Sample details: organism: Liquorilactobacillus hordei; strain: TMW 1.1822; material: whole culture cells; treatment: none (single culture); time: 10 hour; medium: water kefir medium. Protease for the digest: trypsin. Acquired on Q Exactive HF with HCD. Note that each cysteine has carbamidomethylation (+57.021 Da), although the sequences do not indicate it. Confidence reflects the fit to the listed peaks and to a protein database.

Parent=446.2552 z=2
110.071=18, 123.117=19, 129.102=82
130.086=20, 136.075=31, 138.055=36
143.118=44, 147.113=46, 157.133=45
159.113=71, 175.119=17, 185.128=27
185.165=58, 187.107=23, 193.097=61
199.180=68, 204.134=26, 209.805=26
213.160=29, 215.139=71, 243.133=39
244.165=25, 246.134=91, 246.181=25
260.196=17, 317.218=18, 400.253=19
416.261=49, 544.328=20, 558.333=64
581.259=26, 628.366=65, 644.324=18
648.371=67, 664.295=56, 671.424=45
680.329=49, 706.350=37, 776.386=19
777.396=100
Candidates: {"LAYQIQR": "40%", "IAYQLQR": "40%"}
The sequence fits with Ile and with Leu.
Explained peaks under the best match:
110.071=18 = ?, 123.117=19 = ?, 129.102=82 = ?
130.086=20 = ?, 136.075=31 = immonium Y, 138.055=36 = ?
143.118=44 = ?, 147.113=46 = ?, 157.133=45 = a2+
159.113=71 = ?, 175.119=17 = y1+, 185.128=27 = b2+
185.165=58 = ?, 187.107=23 = ?, 193.097=61 = ?
199.180=68 = ?, 204.134=26 = ?, 209.805=26 = ?
213.160=29 = ?, 215.139=71 = ?, 243.133=39 = ?
244.165=25 = ?, 246.134=91 = ?, 246.181=25 = ?
260.196=17 = ?, 317.218=18 = ?, 400.253=19 = ?
416.261=49 = y3+, 544.328=20 = y4+, 558.333=64 = ?
581.259=26 = ?, 628.366=65 = ?, 644.324=18 = ?
648.371=67 = ?, 664.295=56 = ?, 671.424=45 = ?
680.329=49 = ?, 706.350=37 = ?, 776.386=19 = ?
777.396=100 = ?